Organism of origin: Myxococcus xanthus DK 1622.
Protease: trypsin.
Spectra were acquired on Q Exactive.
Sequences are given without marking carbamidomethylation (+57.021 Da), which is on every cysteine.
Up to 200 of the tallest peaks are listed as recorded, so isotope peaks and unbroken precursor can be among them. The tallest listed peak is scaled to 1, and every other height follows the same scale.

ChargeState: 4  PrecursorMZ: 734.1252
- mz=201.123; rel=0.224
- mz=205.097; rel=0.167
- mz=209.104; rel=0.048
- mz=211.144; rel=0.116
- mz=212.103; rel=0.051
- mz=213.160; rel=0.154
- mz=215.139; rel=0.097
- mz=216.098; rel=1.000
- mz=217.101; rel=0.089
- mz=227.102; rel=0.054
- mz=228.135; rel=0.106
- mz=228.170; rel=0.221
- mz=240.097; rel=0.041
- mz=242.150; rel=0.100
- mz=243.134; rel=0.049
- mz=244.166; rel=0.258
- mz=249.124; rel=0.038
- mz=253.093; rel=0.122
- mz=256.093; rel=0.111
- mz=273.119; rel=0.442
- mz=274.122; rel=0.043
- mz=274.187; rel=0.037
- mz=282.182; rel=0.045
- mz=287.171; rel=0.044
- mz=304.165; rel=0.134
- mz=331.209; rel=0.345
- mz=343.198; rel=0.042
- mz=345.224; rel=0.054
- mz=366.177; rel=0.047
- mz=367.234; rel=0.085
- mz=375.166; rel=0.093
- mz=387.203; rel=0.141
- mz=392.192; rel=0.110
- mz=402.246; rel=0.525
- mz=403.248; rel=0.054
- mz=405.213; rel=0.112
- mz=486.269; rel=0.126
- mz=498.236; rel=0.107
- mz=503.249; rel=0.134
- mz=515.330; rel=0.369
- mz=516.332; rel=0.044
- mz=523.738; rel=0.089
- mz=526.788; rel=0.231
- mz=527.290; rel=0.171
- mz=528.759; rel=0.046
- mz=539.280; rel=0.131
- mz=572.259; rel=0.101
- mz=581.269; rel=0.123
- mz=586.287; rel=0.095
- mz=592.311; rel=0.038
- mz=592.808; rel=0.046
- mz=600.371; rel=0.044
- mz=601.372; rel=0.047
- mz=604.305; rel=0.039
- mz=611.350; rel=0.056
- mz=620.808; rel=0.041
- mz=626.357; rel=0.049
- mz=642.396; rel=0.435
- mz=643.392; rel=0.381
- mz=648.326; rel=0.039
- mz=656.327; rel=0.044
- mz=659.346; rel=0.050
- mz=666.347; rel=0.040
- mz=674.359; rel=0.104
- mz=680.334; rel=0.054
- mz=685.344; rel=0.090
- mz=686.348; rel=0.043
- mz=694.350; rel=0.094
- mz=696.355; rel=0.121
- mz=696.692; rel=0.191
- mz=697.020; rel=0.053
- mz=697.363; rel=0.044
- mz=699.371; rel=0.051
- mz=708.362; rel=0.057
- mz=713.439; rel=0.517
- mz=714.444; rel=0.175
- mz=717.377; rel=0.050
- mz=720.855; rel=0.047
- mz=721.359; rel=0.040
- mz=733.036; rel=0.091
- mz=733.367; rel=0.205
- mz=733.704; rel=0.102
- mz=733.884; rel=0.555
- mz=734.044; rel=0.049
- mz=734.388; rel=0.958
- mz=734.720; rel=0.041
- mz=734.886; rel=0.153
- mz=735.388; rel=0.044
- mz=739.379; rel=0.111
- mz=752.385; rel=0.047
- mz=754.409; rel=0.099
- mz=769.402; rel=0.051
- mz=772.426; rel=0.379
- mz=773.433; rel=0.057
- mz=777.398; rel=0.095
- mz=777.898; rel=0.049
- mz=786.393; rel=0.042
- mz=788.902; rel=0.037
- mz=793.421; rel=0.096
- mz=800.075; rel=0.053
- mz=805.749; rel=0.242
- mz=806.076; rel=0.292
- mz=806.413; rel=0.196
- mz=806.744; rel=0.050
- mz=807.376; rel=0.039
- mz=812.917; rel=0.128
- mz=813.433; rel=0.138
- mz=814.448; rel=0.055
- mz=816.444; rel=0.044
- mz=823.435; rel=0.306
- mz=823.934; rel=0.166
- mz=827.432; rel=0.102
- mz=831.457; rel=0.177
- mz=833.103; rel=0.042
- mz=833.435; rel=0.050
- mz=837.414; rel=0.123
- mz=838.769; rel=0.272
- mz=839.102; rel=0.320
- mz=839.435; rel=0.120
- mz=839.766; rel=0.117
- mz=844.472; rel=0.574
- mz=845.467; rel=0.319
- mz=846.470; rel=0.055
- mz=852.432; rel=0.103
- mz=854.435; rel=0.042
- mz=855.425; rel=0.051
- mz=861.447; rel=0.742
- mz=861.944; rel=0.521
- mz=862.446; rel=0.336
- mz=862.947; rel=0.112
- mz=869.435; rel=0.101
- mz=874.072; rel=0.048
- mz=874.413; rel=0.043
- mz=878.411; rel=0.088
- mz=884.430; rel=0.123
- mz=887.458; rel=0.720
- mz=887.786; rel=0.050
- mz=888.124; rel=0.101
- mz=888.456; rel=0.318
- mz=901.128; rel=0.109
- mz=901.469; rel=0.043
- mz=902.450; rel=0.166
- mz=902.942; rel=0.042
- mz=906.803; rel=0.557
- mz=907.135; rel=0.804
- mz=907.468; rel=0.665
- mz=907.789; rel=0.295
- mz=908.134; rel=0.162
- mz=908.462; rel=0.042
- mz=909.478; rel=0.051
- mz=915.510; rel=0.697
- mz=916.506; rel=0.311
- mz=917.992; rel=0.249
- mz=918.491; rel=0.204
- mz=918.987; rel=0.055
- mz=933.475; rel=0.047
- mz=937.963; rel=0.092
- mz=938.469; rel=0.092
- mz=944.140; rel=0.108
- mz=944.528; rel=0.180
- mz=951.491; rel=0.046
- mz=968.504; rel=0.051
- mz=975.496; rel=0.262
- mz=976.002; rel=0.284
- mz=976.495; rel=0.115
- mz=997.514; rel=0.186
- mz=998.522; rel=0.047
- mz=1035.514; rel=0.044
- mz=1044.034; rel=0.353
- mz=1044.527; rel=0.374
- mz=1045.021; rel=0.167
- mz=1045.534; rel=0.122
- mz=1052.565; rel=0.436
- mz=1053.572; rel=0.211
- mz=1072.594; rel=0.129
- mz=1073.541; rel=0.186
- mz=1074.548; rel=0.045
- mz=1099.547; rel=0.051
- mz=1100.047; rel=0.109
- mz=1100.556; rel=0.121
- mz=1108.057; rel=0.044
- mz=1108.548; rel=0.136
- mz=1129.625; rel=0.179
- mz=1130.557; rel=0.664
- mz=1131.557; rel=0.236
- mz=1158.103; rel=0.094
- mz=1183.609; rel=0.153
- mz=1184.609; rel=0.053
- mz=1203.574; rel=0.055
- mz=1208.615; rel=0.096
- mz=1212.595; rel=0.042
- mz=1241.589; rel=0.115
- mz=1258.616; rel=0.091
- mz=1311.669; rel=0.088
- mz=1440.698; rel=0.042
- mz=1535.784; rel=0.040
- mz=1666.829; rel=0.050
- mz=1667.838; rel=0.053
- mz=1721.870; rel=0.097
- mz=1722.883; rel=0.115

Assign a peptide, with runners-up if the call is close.
#1 SQGFVTVQHDLPALEQMHAMAPSIVAR, 99%

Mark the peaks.
216.10 (b2) | 907.14 (y25+++ 13C) | 861.45 (y16++) | 915.51 (y9) | 907.47 (y25+++ 13C2) | 844.47 (y8) | 906.80 (y25+++) | 861.94 (y16++ 13C) | 713.44 (y7) | 273.12 (b3) | 1052.57 (y10) | 642.40 (y6) | 1044.53 (y19++ 13C) | 1044.03 (y19++) | 862.45 (y16++ 13C2) | 839.10 (y23+++ 13C) | 916.51 (y9 13C) | 976.00 (y18++ 13C) | 838.77 (y23+++) | 975.50 (y18++) | 917.99 (y17++) | 805.75 (y22+++) | 526.79 (y10++) | 201.12 (internal-VT) | 1053.57 (y10 13C) | 918.49 (y17++ 13C) | 696.69 (y19+++ 13C) | 714.44 (y7 13C) | 527.29 (y10++ 13C) | 1045.02 (y19++ 13C2) | 205.10 (internal-GF) | 213.16 (internal-IV) | 1183.61 (y11) | 304.17 (internal-GFV) | 539.28 (internal-PALEQ) | 812.92 (y15++) | 253.09 (internal-HD) | 696.36 (y19+++) | 1100.56 (y20-NH3++ 13C2) | 839.44 (y23+++ 13C2) | 839.77 (y23+++ 13C3) | 211.14 (internal-LP) | 976.50 (y18++ 13C2) | 1722.88 (y16 13C) | 405.21 (internal-GFVT) | 862.95 (y16++ 13C3) | 256.09 (b3-NH3) | 1100.05 (y20-NH3++ 13C) | 228.14 (internal-VQ) | 852.43 (y16-H2O++) | 1721.87 (y16) | 215.14 (internal-LE-CO) | 777.40 (y14++) | 217.10 (b2 13C) | 1311.67 (y12) | 918.99 (y17++ 13C2) | 345.22 (y3) | 1184.61 (a11) | 697.02 (y19+++ 13C2) | 909.48 (y17-NH3++) | 1099.55 (y20-NH3++) | 243.13 (internal-LE) | 777.90 (y14++ 13C) | 209.10 (internal-HA) | 720.86 (y13++) | 366.18 (internal-HDL) | 592.81 (y11++ 13C) | 282.18 (internal-LPA) | 1035.51 (y19-NH3++) | 1108.06 (y20++) | 274.12 (internal-AMA) | 1212.60 (b11) | 1440.70 (y13) | 721.36 (y13++ 13C) | 1535.78 (y14-H2O) | 592.31 (y11++)
Further peaks fit a co-eluting peptide: VKPIYETLQGWDEQIAGVR, 3+, precursor 734.72. Ions: 228.17 (b2) | 274.19 (y2) | 331.21 (y3) | 402.25 (y4) | 515.33 (y5) | 601.37 (b5) | 643.39 (y6) | 831.46 (b7) | 887.46 (y8) | 1073.54 (y9) | 1129.63 (b10) | 1130.56 (y10) | 1258.62 (y11)